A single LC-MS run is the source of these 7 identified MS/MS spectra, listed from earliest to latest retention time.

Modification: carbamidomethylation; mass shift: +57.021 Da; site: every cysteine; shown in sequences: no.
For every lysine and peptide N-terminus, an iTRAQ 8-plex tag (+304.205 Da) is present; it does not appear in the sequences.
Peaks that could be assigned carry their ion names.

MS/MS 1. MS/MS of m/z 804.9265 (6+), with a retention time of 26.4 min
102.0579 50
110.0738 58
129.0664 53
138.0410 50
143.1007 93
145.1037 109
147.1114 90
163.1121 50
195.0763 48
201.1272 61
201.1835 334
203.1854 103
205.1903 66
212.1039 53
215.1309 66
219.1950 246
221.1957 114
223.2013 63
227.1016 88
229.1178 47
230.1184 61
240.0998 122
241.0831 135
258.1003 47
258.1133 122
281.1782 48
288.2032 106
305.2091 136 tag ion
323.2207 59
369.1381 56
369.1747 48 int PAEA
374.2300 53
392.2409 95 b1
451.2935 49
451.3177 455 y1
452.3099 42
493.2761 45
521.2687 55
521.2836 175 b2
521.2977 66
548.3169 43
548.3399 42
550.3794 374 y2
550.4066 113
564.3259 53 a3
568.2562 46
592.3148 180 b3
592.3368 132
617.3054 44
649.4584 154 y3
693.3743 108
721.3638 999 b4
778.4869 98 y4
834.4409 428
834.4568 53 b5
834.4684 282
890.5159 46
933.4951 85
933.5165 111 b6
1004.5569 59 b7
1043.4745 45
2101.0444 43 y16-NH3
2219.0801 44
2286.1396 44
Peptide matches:
- SEAELVATQLDKPEVEEETTREEPAEAAQEQEVVK - 90%

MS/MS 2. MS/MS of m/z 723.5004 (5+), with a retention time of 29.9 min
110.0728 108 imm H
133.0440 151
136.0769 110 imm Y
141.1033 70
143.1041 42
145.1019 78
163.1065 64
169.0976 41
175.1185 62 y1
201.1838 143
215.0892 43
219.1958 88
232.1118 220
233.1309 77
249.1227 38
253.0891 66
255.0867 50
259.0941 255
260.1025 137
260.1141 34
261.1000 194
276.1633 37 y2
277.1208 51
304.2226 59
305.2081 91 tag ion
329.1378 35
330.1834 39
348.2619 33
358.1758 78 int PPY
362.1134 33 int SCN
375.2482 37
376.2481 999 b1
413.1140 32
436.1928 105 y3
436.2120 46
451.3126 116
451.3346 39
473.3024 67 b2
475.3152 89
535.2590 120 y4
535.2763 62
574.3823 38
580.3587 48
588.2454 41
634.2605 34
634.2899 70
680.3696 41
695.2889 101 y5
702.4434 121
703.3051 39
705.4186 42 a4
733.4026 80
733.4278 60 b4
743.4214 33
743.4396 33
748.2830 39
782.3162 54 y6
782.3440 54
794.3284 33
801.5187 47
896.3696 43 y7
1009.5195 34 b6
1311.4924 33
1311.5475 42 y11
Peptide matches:
- APPYFECVCVDTFDHCPASCNSCVCTR - 90%

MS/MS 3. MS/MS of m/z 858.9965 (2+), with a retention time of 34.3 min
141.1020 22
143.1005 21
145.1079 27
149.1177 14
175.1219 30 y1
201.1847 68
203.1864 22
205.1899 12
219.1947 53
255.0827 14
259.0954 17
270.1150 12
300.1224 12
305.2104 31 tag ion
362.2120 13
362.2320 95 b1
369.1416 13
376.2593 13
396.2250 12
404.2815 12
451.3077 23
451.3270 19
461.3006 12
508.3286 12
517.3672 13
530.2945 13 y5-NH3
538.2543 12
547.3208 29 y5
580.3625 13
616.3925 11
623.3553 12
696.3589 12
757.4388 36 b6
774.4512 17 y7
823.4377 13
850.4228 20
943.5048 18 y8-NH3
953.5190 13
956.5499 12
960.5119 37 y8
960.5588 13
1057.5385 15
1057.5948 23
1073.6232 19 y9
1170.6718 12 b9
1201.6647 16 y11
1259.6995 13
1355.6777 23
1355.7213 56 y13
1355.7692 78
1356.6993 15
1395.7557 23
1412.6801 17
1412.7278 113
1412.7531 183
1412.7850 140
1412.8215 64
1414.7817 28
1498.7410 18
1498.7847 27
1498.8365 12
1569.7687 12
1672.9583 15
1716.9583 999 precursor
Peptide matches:
- GPGGALWNIGLTTR - 90%

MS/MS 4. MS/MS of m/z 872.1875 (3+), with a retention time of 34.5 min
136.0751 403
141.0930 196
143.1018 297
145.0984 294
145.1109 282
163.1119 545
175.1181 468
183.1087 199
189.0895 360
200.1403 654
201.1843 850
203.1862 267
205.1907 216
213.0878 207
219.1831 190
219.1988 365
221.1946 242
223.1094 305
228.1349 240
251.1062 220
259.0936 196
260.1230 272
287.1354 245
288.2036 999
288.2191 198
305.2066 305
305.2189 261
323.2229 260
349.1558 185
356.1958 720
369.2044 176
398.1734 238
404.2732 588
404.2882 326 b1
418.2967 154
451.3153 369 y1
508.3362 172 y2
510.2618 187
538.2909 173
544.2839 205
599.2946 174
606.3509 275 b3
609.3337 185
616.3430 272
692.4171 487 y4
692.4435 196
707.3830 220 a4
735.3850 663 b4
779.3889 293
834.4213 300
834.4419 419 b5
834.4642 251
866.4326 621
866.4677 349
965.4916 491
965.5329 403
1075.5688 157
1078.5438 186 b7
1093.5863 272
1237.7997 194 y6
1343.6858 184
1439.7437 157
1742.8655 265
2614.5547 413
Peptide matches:
- VSDEVPFLADLKPSGK - 90%

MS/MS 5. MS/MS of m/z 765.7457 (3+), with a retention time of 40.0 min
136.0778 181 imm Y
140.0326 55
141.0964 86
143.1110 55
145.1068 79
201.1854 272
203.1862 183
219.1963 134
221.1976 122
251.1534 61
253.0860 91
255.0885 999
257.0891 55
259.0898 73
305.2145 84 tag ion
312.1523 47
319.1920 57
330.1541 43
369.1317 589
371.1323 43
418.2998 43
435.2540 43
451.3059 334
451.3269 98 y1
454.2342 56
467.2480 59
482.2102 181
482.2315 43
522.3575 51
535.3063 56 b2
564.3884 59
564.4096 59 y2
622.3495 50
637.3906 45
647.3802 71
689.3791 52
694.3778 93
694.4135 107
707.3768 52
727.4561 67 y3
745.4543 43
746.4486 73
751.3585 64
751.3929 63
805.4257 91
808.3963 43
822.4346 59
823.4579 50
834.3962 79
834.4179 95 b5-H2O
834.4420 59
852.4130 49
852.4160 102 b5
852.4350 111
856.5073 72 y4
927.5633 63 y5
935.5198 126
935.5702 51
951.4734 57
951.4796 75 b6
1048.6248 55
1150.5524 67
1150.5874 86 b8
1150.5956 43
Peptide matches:
- ETSETVQAFAAEYLK - 90%

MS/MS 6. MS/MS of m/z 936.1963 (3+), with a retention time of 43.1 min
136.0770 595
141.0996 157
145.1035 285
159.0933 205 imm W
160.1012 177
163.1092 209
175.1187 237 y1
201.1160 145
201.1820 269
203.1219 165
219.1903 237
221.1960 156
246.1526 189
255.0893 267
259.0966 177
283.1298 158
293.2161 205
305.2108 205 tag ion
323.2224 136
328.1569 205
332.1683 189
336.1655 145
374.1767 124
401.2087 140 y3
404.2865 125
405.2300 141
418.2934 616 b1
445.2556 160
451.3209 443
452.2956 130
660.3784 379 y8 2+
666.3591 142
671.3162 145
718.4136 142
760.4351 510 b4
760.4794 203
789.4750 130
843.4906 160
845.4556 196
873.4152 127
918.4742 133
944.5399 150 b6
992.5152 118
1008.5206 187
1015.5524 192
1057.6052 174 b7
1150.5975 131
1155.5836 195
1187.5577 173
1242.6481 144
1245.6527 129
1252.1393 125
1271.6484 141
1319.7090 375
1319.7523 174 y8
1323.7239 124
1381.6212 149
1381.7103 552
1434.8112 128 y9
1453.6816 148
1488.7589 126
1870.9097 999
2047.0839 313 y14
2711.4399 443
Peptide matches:
- IQVDPSIWEDPLEFKPER - 90%

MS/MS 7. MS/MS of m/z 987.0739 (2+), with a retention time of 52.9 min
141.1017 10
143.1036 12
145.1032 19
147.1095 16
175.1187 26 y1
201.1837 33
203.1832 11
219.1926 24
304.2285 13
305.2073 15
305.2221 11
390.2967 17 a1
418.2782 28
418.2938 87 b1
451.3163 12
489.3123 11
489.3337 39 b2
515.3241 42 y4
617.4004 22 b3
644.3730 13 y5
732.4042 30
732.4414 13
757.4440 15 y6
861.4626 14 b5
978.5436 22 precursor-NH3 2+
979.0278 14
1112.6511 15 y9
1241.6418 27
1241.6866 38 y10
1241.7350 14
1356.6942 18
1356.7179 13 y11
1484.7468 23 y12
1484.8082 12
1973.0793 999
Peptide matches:
- LAQDENQLLENILR - 99%

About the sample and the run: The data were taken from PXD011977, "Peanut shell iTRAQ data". Material from Arachis hypogaea was analysed. Experimental condition: run type: fraction series; material: shell; extract: high-pH reversed-phase peptide fraction; itraq channels: mixed treatment conditions. The proteins underwent trypsin digestion. MS used: TripleTOF 5600.